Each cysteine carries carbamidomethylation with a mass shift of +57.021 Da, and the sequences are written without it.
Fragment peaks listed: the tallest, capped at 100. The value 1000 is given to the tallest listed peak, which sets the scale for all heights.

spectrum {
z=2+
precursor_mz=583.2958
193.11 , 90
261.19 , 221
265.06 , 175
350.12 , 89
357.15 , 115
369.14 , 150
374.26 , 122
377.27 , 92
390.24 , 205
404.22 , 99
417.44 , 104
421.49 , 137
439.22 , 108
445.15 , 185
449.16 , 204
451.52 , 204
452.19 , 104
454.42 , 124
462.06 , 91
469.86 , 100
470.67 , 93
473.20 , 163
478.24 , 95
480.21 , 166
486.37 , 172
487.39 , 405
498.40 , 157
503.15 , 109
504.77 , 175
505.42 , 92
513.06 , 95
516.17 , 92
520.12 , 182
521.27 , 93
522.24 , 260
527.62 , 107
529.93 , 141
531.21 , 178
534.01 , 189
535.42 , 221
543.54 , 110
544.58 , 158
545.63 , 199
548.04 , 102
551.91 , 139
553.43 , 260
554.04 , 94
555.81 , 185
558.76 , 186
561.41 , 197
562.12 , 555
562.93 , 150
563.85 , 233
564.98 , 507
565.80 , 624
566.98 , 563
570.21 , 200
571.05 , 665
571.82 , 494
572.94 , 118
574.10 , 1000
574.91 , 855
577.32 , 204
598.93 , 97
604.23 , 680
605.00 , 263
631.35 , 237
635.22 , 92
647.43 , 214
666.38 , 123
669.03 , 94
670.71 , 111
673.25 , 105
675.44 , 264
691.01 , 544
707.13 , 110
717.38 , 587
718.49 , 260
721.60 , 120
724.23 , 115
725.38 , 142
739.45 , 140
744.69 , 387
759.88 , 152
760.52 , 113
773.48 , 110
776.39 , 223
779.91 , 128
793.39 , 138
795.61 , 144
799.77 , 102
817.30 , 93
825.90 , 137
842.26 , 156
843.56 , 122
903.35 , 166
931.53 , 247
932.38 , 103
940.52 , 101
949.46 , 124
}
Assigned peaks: 390.24: y3 +QSR; 505.42: y4 +D; 604.23: y5 +V; 717.38: y6 +I; 931.53: y8 +DV; 350.12: b3 +FSD; 449.16: b4 +V; 562.12: b5 +I; 776.39: b7 +VD; 574.10: precursor-H2O++; 562.93: b5 M+1; 718.49: y6 M+1; 932.38: y8 M+1
Proposed peptide: FSDVIVDQSR (almost certain, 99%)
Modified residues: none; Chemical formula: C50H80N14O18; Calculated monoisotopic mass: 1164.5775 Da; Error: -0.4 ppm; Explained intensity: 21%; Bond coverage: 6 of 9; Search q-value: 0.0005; Stretches of unproven order: F1-S2, Q8-R10

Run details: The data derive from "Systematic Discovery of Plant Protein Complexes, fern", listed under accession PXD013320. In terms of species, the sample is from Ceratopteris richardii. Recorded for this sample: run type: fraction series; material: frond extract; extract: native extract, size exclusion chromatography. The enzyme used for digestion was trypsin. Acquired on Orbitrap Fusion. Fragment tolerance: 0.5 m/z.